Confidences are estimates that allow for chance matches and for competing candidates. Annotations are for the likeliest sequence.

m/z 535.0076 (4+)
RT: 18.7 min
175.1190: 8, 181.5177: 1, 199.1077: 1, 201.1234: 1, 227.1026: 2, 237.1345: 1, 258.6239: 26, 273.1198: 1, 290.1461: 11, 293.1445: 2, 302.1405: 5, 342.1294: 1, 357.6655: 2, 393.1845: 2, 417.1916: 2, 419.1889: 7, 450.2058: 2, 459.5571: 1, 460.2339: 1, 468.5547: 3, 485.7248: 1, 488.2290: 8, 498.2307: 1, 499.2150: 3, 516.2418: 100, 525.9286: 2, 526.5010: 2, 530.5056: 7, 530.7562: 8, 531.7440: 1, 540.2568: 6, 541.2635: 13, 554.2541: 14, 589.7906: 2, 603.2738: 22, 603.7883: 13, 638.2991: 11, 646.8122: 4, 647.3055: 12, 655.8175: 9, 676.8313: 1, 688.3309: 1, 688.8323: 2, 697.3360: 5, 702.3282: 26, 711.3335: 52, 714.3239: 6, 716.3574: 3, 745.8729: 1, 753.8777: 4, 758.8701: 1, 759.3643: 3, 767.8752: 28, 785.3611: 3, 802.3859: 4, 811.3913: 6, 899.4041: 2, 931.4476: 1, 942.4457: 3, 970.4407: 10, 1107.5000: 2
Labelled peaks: 175.1190 is y1, 199.1077 is internal PE-28, 201.1234 is internal LS, 227.1026 is internal PE, 237.1345 is internal HV, 258.6239 is y4^2, 273.1198 is y2-17, 290.1461 is y2, 293.1445 is b5^2, 302.1405 is y5^2, 342.1294 is internal PED, 357.6655 is b6^2, 393.1845 is b7^2, 417.1916 is b3, 419.1889 is y3, 450.2058 is b8^2, 460.2339 is a4, 485.7248 is b9^2, 488.2290 is b4, 498.2307 is y4-18, 499.2150 is y4-17, 516.2418 is y4, 530.5056 is precursor-18^4, 530.7562 is precursor-17^4, 541.2635 is b15^3, 554.2541 is b10^2, 603.2738 is y5, 603.7883 is b11^2, 638.2991 is b12-18^2, 647.3055 is b12^2, 676.8313 is y12^2, 702.3282 is b13-18^2, 711.3335 is b13^2, 714.3239 is b6, 716.3574 is y6, 758.8701 is b14-18^2, 759.3643 is b14-17^2, 767.8752 is b14^2, 785.3611 is b7, 802.3859 is b15-18^2, 811.3913 is b15^2, 899.4041 is b8, 931.4476 is y8, 942.4457 is a9, 970.4407 is b9, 1107.5000 is b10
Best candidate: MREAPEANAHVSQLSPEDR [99%]
Calculated monoisotopic mass: 2136.0018 Da
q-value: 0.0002
Protein: Uncharacterized protein (CHLRE_09g393954v5, A8J098)
Precursor neutral mass: 2136.001 Da
Residues the ladder does not order: M1-E3

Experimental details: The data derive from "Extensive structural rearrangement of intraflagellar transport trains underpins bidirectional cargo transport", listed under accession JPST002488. The sample was sourced from Chlamydomonas reinhardtii. Conditions of this sample: strain: CC-4422 (dhc1b-3, mt+); genotype: dhc1b-3 temperature-sensitive dynein-2 heavy chain mutant; material: cilia; treatment: 34 °C for 10 hours, in situ DSSO cross-linking; medium: Tris-acetate-phosphate (TAP); extract: DSSO cross-linked peptides, size exclusion chromatography fraction; fraction: SEC C4. The digesting enzyme was trypsin. Spectra were acquired on Orbitrap Eclipse.